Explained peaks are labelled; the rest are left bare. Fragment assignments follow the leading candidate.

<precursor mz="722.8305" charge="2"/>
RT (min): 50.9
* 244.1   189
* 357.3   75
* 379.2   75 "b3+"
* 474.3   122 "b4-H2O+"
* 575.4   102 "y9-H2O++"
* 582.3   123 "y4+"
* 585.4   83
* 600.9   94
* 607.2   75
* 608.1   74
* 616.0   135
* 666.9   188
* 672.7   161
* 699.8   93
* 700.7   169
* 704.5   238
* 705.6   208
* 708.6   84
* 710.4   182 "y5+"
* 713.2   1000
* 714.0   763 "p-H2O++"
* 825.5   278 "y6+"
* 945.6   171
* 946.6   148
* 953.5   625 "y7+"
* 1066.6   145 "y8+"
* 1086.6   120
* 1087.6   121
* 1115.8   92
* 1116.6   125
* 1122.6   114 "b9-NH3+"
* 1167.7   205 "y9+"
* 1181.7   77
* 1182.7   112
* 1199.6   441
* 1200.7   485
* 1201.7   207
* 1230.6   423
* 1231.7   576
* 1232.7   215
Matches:
  YNTIQDQFEMR, probability 99%
Chemical formula: C62H93N17O21S
Theoretical neutral mass: 1443.6453 Da
Error: +0.8 ppm
Explained intensity: 31%
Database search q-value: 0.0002
Protein's organism: Clostridioides difficile

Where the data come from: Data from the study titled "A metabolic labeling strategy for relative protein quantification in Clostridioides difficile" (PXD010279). organism=Clostridioides difficile 630. Sample details: strain: 630Δerm; material: cells; extract: cytosolic protein fraction; medium: brain heart infusion (BHI) complex medium; time: late exponential phase; internal standard: 15N-labelled cells grown on 15N-CDCM. Proteolysis: trypsin. The mass spectrometer used was LTQ Orbitrap Velos, with CID as the fragmentation method. Fragment m/z values are accurate only to about 0.5.